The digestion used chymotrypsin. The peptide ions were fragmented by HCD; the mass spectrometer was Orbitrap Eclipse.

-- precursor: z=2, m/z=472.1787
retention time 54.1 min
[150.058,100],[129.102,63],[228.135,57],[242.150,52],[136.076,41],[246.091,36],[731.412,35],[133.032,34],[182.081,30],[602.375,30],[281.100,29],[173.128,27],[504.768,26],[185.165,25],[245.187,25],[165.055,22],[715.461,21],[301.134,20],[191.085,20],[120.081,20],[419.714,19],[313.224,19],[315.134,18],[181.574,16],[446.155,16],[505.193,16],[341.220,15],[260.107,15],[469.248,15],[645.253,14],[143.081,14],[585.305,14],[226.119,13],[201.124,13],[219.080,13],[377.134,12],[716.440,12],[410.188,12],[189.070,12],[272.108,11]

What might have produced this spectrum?
MGGMQASMM (confidence 99%)

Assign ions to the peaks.
* 150.058 = y1+
* 189.070 = b2+
* 246.091 = b3+
* 281.100 = y2+
* 377.134 = b4+
* 505.193 = b5+
* 645.253 = b7-H2O+